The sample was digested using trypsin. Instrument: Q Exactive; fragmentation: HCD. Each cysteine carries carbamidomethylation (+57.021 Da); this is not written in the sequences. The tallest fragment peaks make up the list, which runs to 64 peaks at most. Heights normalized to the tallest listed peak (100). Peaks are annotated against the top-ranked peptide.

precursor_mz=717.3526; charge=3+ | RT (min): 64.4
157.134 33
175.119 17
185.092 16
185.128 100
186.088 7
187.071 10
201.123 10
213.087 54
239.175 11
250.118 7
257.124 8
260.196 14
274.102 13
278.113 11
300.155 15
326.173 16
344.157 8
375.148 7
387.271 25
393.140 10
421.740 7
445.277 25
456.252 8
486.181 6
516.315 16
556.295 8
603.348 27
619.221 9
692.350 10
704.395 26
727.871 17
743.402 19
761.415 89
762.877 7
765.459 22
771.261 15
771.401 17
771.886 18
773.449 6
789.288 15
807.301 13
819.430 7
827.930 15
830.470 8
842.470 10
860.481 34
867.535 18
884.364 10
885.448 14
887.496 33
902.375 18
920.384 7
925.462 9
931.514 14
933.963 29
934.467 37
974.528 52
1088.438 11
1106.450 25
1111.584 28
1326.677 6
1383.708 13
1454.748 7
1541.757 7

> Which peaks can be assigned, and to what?
260.20 = y2, 445.28 = y4, 516.32 = y5, 603.35 = y6, 704.40 = y7, 761.42 = y8, 860.48 = y9, 931.51 = y10, 274.10 = b3, 375.15 = b4, 619.22 = b6, 807.30 = b8, 920.38 = b9, 1106.45 = b11, 743.40 = y8-H2O, 842.47 = y9-H2O, 421.74 = y9-H2O²⁺, 486.18 = b5-H2O, 789.29 = b8-H2O, 902.38 = b9-H2O, 1088.44 = b11-H2O, 257.12 = internal-AGQ, 300.16 = internal-IAD, 344.16 = internal-SAGQ

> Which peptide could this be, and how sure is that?
SGETEDSTIADLAVGTSAGQIK (0.99)

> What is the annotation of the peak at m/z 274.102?
Peak at m/z 274.102, assigned b3: the first 3 residues (SGE), charge 1+.